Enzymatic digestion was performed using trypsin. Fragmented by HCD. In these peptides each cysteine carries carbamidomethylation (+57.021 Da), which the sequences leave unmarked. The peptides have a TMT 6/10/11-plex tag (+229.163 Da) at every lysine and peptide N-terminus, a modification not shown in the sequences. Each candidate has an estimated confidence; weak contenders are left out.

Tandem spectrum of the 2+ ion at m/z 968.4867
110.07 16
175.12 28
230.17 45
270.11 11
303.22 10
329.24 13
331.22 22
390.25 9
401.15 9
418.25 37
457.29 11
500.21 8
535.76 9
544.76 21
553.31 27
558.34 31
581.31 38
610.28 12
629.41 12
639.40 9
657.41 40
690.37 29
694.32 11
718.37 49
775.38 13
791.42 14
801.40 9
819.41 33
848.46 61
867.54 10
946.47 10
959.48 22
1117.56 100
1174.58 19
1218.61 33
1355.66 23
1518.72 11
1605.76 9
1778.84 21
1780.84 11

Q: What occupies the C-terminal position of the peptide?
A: Residue: arginine (R).

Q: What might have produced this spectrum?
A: TSYHTPGDMVSITAAR
Estimated probability: 0.99

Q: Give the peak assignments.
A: y11 (1117.56), y8 (848.46), b4 (718.37), cleaved tag (230.17), b3 (581.31), b2 (418.25), b5 (819.41), y12 (1218.61), a4 (690.37), y1 (175.12), a3 (553.31), y13 (1355.66), b1 (331.22), parent-H2O^2 (959.48), b8^2 (544.76), immonium H (110.07), a5 (791.42), b9^2 (610.28), b11-H2O^2 (694.32), int. PGD (270.11), b12 (1518.72), a1 (303.22), a2 (390.25), b8-H2O^2 (535.76), int. PGDM (401.15), y15 (1605.76), b5-H2O (801.40), int. PGDMV (500.21)

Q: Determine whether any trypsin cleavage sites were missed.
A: No.